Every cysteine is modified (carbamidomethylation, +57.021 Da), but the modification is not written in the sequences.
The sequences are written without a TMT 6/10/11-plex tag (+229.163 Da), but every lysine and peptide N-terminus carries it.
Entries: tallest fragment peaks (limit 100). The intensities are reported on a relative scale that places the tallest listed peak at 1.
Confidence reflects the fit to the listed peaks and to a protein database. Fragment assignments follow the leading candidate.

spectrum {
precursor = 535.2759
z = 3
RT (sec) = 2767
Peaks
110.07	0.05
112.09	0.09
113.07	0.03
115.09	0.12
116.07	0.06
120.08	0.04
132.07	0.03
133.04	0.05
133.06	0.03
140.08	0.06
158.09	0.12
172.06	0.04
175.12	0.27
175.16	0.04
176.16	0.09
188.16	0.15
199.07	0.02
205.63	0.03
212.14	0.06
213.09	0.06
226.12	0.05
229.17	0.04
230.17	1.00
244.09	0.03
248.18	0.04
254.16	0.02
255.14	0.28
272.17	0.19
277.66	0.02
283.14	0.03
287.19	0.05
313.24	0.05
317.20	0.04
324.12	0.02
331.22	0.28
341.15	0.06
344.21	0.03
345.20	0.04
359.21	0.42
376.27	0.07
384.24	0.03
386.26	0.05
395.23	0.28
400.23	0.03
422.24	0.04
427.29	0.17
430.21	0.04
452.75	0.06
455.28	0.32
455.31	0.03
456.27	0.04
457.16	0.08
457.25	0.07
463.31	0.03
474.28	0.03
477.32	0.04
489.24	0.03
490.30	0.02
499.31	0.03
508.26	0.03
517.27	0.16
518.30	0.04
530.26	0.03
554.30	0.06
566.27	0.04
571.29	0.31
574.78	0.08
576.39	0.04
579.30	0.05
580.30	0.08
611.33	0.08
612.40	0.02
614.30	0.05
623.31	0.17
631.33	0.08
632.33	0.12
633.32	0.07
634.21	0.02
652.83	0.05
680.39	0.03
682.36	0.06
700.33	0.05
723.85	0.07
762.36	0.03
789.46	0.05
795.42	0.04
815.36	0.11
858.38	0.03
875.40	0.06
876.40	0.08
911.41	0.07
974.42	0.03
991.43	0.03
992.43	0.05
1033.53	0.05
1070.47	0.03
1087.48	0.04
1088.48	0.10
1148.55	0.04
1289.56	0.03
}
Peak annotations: y1 +R 175.12 | y2 +P 272.17 | y4 +CK 789.46 | y4^2 395.23 | y5^2 +D 452.75 | y6 +E 1033.53 | y6^2 517.27 | y7 +N[Deamidated] 1148.55 | y7^2 574.78 | y8^2 +P 623.31 | b1 +E 359.21 | b2 +P 456.27 | b3 +N[Deamidated] 571.29 | b4 +E 700.33 | b5 +D 815.36 | y1-NH3 158.09 | y2-H2O 254.16 | y2-NH3 255.14 | y3-NH3 612.40 | y6-H2O^2 508.26 | y7-NH3^2 566.27 | y8-H2O^2 614.30 | a1 331.22 | int. PN[Deamidated]ED 457.16 | int. DCK 633.32 | int. EDCK 762.36 | imm R-NH3 112.09 | imm C(cam) 133.04 | whole tag 230.17
Candidate peptides:
  EPN[Deamidated]EDCKPR (confident, 99%)
Formula: C61[13C]8H112N16[15N]2O23S | Calculated mass: 1602.8078 Da | Matched intensity: 54% | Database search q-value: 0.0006 | Organism: Homo sapiens

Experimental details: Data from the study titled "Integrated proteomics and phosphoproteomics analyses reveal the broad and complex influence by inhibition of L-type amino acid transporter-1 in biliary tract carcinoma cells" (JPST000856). The material is from Homo sapiens. Sample details: strain: KKU-213; material: biliary tract cancer cells; extract: whole proteome. Enzyme used for proteolysis: trypsin. MS instrument: Q Exactive.